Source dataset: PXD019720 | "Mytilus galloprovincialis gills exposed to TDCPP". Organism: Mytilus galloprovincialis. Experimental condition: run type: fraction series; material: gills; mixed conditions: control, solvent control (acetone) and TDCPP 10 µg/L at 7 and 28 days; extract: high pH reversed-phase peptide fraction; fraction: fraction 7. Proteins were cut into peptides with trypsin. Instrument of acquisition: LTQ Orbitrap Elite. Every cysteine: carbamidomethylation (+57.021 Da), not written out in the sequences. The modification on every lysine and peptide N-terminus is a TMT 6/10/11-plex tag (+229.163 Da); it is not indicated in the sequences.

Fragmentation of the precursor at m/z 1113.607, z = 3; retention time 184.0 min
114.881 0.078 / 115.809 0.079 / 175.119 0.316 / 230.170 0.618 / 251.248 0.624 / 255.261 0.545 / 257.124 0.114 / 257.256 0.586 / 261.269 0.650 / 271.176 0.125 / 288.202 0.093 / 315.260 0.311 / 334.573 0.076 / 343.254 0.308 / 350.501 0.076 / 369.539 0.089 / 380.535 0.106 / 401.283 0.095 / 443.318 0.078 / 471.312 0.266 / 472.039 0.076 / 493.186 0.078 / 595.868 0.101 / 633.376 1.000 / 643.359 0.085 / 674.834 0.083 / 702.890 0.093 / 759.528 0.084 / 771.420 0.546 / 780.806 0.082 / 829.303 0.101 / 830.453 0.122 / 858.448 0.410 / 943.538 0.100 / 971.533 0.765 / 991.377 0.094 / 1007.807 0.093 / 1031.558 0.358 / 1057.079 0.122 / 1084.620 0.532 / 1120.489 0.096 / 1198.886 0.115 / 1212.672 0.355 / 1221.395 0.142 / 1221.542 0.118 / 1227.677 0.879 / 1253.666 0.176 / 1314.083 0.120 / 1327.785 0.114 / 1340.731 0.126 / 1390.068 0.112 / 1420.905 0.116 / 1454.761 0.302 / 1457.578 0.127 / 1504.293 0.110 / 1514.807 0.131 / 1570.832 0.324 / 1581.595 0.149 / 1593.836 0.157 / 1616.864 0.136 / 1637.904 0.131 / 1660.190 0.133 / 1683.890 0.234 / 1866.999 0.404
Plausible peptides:
- LQGQDSLLQQNPSLGFRPVPSVDMTLIR [0.99]
Calculated mass: 3337.8019 Da
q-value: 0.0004
Neutral mass: 3337.799 Da
Residues the ladder does not order: G3-D5, P12-R17, P18-V19, P20-D23, M24-T25
Marked peaks: 175.119: y1, 230.170: whole tag, 257.124: internal QQ, 271.176: y2-NH3, 288.202: y2, 315.260: a1, 343.254: b1, 401.283: y3, 443.318: a2, 471.312: b2, 633.376: y5, 771.420: b5, 830.453: y7-NH3, 858.448: b6, 943.538: a7, 971.533: b7, 1031.558: y9, 1084.620: b8, 1212.672: b9, 1227.677: y11, 1340.731: b10, 1454.761: b11, 1570.832: y14-NH3, 1866.999: y17-H2O